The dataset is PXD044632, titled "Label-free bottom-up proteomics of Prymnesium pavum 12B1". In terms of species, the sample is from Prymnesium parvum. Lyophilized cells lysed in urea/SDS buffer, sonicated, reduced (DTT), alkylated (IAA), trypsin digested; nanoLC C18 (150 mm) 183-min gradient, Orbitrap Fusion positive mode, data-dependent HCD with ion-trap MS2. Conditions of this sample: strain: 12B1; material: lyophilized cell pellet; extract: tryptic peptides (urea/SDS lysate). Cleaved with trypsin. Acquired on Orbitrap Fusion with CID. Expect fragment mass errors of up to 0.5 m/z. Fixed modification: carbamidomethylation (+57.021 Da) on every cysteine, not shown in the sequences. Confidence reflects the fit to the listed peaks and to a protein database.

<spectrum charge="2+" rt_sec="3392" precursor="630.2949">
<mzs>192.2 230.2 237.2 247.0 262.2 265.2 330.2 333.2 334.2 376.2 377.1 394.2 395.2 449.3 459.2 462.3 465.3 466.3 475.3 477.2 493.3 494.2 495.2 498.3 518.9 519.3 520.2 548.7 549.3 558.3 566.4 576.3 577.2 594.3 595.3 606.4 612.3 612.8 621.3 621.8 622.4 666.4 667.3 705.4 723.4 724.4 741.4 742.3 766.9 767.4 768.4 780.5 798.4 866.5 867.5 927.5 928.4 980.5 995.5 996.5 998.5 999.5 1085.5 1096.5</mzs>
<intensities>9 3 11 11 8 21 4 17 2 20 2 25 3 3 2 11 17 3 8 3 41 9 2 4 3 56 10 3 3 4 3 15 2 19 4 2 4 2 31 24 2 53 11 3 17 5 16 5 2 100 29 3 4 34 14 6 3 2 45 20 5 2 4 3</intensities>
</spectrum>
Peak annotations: 262.2 y2 +SR; 333.2 y3 +A; 462.3 y4 +E; 519.3 y5 +G; 666.4 y6 +F; 767.4 y7 +T; 866.5 y8 +V; 995.5 y9 +E; 498.3 y9^2; 1096.5 y10 +T; 265.2 b2 +YT; 394.2 b3 +E; 493.3 b4 +V; 594.3 b5 +T; 741.4 b6 +F; 798.4 b7 +G; 927.5 b8 +E; 998.5 b9 +A; 1085.5 b10 +S; 247.0 b2-18; 376.2 b3-18; 475.3 b4-18; 576.3 b5-18; 723.4 b6-18; 780.5 b7-18; 980.5 b9-18; 237.2 a2; 465.3 a4; 566.4 a5; 621.3 precursor-18^2; 377.1 b3-18 isotope; 395.2 b3 isotope; 494.2 b4 isotope; 520.2 y5 isotope; 577.2 b5-18 isotope; 595.3 b5 isotope; 667.3 y6 isotope; 724.4 b6-18 isotope; 742.3 b6 isotope; 768.4 y7 isotope; 867.5 y8 isotope; 928.4 b8 isotope; 996.5 y9 isotope; 999.5 b9 isotope
Peptide call: YTEVTFGEASR (0.99)
Mods: none
Chemical formula: C55H82N14O20
Monoisotopic mass: 1258.5830 Da
Precursor error: -6.1 ppm
Bond coverage: 10 of 10
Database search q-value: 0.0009
Protein: Uncharacterized protein (AB1Y20_020727, A0AB34JUF9)
Protein positions: 28-38
Species: Prymnesium parvum
Neutral mass: 1258.575 Da
Cleavage: one end was not made by the enzyme
Order not shown by the fragments: none